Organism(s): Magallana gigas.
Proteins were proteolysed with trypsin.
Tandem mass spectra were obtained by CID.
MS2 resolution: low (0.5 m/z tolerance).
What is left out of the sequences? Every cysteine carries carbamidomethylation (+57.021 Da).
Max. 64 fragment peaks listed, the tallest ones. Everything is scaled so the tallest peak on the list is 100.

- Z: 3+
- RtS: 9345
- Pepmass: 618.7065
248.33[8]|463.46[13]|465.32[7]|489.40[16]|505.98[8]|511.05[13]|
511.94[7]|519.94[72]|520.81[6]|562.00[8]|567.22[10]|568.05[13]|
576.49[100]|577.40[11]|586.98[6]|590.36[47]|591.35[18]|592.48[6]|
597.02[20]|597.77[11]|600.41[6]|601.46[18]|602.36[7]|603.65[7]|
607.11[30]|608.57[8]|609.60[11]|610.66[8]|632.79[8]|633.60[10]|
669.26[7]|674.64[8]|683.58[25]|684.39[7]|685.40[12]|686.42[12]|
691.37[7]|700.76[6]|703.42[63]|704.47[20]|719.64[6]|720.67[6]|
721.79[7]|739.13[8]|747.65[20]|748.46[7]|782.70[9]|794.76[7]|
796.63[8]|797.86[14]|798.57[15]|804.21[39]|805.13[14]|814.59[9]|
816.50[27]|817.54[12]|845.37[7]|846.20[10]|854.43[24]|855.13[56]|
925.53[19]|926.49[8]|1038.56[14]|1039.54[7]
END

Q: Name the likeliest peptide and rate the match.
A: EIIRNDALLLLTQLTK
Conf.: very high

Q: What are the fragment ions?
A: {"b_8++": 463.46, "y_8++": 465.32, "y_4": 489.40, "b_9++": 519.94, "b_10++": 576.49, "y_5": 590.36, "y_5 isotope": 591.35, "b_11++": 632.79, "b_12++": 683.58, "y_6-H2O": 685.40, "y_6": 703.42, "y_6 isotope": 704.47, "b_13++": 747.65, "b_14++": 804.21, "y_7": 816.50, "y_7 isotope": 817.54, "b_8": 925.53, "b_8 isotope": 926.49, "b_9": 1038.56, "b_9 isotope": 1039.54}

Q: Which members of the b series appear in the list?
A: b8, b9, b10, b11, b12, b13 and b14.

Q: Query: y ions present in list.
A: y4, y5, y6, y7 and y8.

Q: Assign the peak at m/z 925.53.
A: The signal at m/z 925.53 corresponds to b_8, namely the first 8 residues (EIIRNDAL), charge 1+.

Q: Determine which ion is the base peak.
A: For m/z 576.49, the assignment is b_10++: the first 10 residues (EIIRNDALLL), charge 2+.